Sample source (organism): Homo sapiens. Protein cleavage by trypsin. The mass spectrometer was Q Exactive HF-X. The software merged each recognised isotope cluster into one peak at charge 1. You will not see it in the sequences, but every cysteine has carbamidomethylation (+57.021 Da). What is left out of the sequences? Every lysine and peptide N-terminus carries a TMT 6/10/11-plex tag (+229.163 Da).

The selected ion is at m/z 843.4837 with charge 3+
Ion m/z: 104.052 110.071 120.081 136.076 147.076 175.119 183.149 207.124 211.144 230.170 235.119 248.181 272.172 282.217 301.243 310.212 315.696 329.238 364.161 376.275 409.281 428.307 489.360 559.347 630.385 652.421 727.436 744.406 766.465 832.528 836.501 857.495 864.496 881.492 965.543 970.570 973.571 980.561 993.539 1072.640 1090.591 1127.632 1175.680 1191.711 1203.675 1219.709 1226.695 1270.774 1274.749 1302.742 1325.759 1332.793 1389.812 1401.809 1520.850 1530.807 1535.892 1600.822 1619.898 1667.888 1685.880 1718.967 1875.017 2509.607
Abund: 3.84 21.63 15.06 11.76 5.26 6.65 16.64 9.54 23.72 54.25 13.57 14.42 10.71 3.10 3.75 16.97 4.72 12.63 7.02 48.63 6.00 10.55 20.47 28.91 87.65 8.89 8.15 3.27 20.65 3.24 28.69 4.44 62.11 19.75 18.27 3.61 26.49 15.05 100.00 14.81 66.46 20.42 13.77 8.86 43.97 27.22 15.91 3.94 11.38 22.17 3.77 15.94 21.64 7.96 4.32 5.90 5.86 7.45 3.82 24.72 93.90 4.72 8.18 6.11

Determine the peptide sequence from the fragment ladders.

Precursor (3+) at m/z 843.4837: neutral mass 2527.429 Da.

y series, C-terminal residue first, counted from water plus a proton (19.018):
y1 376.275: +357.257 = K(+229.16)
y2 489.360: +113.085 = L/I
y3 652.421: +163.061 = Y
y4 766.465: +114.044 = N
y5 881.492: +115.027 = D
y6 980.561: +99.069 = V
y7 1127.632: +147.071 = F
y8 1226.695: +99.063 = V
y9 1325.759: +99.064 = V
y11 1535.892: +210.133 = a gap that could be L/I + P
MH+ minus the last y ion: 992.54 = a gap, left open

With a proton (1.007) as the starting point, the b ladder from the N-terminus reads:
b1 329.238: +328.231 = V with the terminal +229.16
b2 428.307: +99.069 = V
b3 559.347: +131.040 = M
b4 630.385: +71.038 = A
b5 727.436: +97.051 = P
b6 864.496: +137.060 = H
b7 993.539: +129.043 = E
b8 1090.591: +97.052 = P
b9 1203.675: +113.084 = L/I
b10 1302.742: +99.067 = V
b11 1401.809: +99.067 = V

The assignment is VVMAPHEPLVVFVDNYIK, and calculation gives its mass as 2527.428 Da. The masses do not tell L from I, so that choice is not read from the ladders.

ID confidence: near certain
Peak annotations: 104.052 is imm M; 110.071 is imm H; 120.081 is imm F; 136.076 is imm Y; 183.149 is int(PL-CO); 207.124 is int(PH-CO); 211.144 is int(PL); 230.170 is intact tag; 235.119 is int(PH); 301.243 is a1; 310.212 is int(PLV); 329.238 is b1; 364.161 is int(PHE); 376.275 is y1; 409.281 is int(PLVV); 428.307 is b2; 489.360 is y2; 559.347 is b3; 630.385 is b4; 652.421 is y3; 727.436 is b5; 766.465 is y4; 836.501 is a6; 864.496 is b6; 881.492 is y5; 965.543 is a7; 980.561 is y6; 993.539 is b7; 1090.591 is b8; 1127.632 is y7; 1175.680 is a9; 1203.675 is b9; 1226.695 is y8; 1274.749 is a10; 1302.742 is b10; 1325.759 is y9; 1401.809 is b11; 1535.892 is y11